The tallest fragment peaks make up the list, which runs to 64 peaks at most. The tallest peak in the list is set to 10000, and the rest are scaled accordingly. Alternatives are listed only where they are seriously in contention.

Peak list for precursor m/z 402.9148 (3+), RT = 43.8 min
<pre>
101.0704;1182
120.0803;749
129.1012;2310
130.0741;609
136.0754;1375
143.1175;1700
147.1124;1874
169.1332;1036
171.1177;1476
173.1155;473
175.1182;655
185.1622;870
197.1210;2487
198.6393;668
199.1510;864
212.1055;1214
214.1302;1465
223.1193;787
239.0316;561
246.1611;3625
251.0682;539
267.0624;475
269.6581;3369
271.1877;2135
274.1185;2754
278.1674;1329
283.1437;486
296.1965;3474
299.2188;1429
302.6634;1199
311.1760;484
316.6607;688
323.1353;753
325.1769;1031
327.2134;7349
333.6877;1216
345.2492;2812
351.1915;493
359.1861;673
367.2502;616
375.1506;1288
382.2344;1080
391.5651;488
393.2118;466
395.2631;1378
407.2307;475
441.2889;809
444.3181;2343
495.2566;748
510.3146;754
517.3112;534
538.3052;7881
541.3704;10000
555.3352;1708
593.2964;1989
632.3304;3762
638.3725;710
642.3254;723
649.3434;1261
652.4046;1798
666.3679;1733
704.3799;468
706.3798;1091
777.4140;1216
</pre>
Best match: GRLPNQPVVVK (secure)
Modifications: none
Molecular formula: C54H95N17O14
Error: -1.5 ppm
Measured neutral mass: 1205.723 Da
Stretches of unproven order: G1-R2, P4-N5
Labelled peaks: 147.1124 -> y1; 345.2492 -> y3; 444.3181 -> y4; 541.3704 -> y5; 271.1877 -> y5 2+; 214.1302 -> b2; 327.2134 -> b3; 538.3052 -> b5; 269.6581 -> b5 2+; 666.3679 -> b6; 333.6877 -> b6 2+; 129.1012 -> y1-H2O; 652.4046 -> y6-NH3; 649.3434 -> b6-NH3; 325.1769 -> b6-NH3 2+; 299.2188 -> a3; 510.3146 -> a5; 638.3725 -> a6; 296.1965 -> int(PVV); 395.2631 -> int(PVVV); 101.0704 -> immonium Q

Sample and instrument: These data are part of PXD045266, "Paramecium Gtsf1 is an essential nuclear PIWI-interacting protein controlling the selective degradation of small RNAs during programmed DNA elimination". Taxon: Paramecium triaurelia. Conditions of this sample: strain: 51; material: whole cells; time: about 1.5 h before onset of autogamy; extract: anti-FLAG immunoprecipitation. Protein cleavage by trypsin. The instrument used was LTQ Orbitrap Elite.